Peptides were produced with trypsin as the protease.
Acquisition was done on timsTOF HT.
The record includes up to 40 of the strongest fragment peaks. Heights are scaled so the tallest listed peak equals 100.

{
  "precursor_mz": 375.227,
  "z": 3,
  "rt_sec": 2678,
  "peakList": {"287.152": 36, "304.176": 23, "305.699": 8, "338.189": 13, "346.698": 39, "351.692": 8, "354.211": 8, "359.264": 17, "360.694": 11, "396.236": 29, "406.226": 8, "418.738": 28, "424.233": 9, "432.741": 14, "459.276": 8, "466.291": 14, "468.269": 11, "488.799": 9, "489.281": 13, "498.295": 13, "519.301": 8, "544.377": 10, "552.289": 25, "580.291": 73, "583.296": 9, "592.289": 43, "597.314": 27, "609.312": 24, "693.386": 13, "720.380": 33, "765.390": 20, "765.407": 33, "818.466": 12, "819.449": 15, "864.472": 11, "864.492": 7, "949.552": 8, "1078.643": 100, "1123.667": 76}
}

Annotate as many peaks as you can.
359.264 [y3 +VIK], 544.377 [y4 +K(cam)], 488.799 [y7^2 +RFE], 304.176 [b2 +FR], 580.291 [b4 +FE], 765.407 [b5 +K(cam)], 864.472 [b6 +V], 432.741 [b6^2], 489.281 [b7^2 +I], 287.152 [b2-NH3], 424.233 [b6-NH3^2], 552.289 [a4], 1123.667 [precursor]

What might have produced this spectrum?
{"FRFEK(cam)VIK": 0.90}

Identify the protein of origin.
Tail fiber protein (A0A6M4B9N9, Pseudomonas phage), residues 139 to 146.

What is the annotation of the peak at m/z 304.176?
m/z 304.176 is identified as b2, representing the first 2 residues (FR), charge 1+.